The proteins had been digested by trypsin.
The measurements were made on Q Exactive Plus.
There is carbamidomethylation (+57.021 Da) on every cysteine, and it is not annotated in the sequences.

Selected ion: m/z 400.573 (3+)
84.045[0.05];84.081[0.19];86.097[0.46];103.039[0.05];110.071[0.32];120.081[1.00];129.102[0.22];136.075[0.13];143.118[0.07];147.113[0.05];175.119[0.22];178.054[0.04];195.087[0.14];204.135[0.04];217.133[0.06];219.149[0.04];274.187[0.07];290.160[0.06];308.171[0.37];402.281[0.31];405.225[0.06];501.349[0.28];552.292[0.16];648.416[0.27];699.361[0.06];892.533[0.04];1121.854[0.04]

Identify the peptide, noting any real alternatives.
{"HGIPFFVKVR": "99%"}

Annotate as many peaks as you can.
175.119,y1
274.187,y2
402.281,y3
501.349,y4
648.416,y5
892.533,y7
195.087,b2
308.171,b3
405.225,b4
552.292,b5
699.361,b6
290.160,b3-H2O
84.081,imm. K-NH3
86.097,imm. L/I
110.071,imm. H
120.081,imm. F

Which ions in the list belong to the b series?
b2, b3, b4, b5 and b6.

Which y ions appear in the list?
y1, y2, y3, y4, y5 and y7.

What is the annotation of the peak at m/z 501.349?
The peak at m/z 501.349 belongs to y4, i.e. the last 4 residues (VKVR), charge 1+.

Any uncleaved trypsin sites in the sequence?
Yes, 1: after K8.